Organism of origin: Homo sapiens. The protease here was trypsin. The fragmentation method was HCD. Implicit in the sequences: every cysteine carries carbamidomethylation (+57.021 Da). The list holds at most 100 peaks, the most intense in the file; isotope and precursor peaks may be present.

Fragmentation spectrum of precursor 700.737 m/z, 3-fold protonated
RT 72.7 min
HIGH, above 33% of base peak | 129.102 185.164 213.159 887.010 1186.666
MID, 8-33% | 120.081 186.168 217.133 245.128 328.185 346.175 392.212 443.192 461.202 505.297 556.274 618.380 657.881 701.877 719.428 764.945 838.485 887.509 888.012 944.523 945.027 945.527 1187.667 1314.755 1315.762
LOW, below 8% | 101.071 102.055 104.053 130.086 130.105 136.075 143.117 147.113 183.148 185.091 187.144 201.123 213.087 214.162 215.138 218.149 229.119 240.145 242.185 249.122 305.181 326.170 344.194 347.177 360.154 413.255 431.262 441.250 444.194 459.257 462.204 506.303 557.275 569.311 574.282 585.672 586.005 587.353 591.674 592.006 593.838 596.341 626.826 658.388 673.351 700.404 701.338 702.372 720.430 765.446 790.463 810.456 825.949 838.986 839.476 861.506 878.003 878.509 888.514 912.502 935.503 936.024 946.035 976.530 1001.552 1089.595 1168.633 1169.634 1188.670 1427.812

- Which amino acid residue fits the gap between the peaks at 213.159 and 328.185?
  The gap is 115.026, which matches aspartate (D), residue mass 115.027.

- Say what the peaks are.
  y1 +K (147.113); y2 +A (218.149); y3 +S (305.181); y4 +S (392.212); y5 +I (505.297); y6 +I (618.380); y7 +T (719.428); y8 +A (790.463); y9 +A (861.506); y9^2 (431.262); y10 +D (976.530); y11 +L (1089.595); y12 +P (1186.666); y12^2 (593.838); y13 +K (1314.755); y13^2 (657.881); y15^2 +TI (764.945); y16^2 +F (838.485); y17^2 +P (887.010); y17^3 (591.674); y18^2 +D (944.523); b2 +VI (213.159); b3 +D (328.185); b6 +PFT (673.351); y1-18 (129.102); y1-17 (130.086); y2-17 (201.123); y12-17 (1169.634); y17-18^2 (878.003); y18-18^2 (935.503); y18-17^2 (936.024); a2 (185.164); DP-28 internal (185.091); TI-28 internal (187.144); DP internal (213.087); TI internal (215.138); PF-28 internal (217.133); ID internal (229.119); IK internal (242.185); PF internal (245.128); FT internal (249.122); IDP internal (326.170); PFT internal (346.175); DPF internal (360.154); PFTI internal (459.257); DPFT internal (461.202); PFTIK internal (587.353); imm F (120.081); y1-18 13C (130.105); a2 13C (186.168); b2 13C (214.162); PFT internal 13C (347.177); DPFT internal 13C (462.204); y5 13C (506.303); y17^3 13C (592.006); y13^2 13C (658.388); y7 13C (720.430); y15^2 13C (765.446); y16^2 13C (838.986); y17-18^2 13C (878.509); y17^2 13C (887.509); y17^2 13C2 (888.012); y17^2 13C3 (888.514); y18^2 13C (945.027); y18^2 13C2 (945.527); y18^2 13C3 (946.035); y12 13C (1187.667); y12 13C2 (1188.670); y13 13C (1315.762)

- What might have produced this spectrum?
  VIDPFTIKPLDAATIISSAK - 0.99